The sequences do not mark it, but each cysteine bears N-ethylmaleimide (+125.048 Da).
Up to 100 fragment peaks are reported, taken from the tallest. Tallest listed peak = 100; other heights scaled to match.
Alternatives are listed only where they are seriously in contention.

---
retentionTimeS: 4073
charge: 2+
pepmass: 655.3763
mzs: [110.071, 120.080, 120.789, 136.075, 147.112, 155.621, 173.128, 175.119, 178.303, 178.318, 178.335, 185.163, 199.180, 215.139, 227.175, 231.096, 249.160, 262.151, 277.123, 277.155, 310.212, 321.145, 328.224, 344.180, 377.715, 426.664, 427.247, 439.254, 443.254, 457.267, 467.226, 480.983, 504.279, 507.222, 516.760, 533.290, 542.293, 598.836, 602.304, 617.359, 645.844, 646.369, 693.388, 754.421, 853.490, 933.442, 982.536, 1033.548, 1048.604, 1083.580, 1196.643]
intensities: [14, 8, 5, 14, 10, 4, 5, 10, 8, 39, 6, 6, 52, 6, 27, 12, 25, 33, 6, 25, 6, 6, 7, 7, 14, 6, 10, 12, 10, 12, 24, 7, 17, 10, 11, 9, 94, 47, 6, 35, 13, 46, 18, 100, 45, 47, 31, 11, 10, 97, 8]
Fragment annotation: 175.119 (y1 +R) | 262.151 (y2 +S) | 504.279 (y4 +LE) | 617.359 (y5 +L) | 754.421 (y6 +H) | 377.715 (y6++) | 853.490 (y7 +V) | 427.247 (y7++) | 982.536 (y8 +E) | 1083.580 (y9 +T) | 542.293 (y9++) | 598.836 (y10++ +L) | 227.175 (b2 +IL) | 328.224 (b3 +T) | 457.267 (b4 +E) | 693.388 (b6 +VH) | 1048.604 (b9 +LLE) | 533.290 (y9-H2O++) | 310.212 (b3-H2O) | 439.254 (b4-H2O) | 199.180 (a2) | 646.369 (prec-H2O++) | 215.139 (int. LT) | 231.096 (int. TE) | 344.180 (int. LTE) | 443.254 (int. LTEV) | 467.226 (int. TEVH) | 110.071 (immonium H)
Candidate sequences:
1) ILTEVHLLESR (99%)
Mods: none
Calculated mass: 1308.7402 Da
Share of listed intensity explained: 74%
Measured neutral mass: 1308.738 Da
Peptide ends: one end was not made by the enzyme
Order not fixed by the main ion series: L8-E9

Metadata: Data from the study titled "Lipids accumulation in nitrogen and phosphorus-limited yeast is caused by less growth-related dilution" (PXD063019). Organisms in this study: Yarrowia lipolytica and Rhodotorula toruloides. Experimental condition: strain: IFO0880; material: cells; method: label-free data-dependent acquisition, Orbitrap Fusion Lumos. Protein cleavage by trypsin. The spectra were recorded with HCD fragmentation.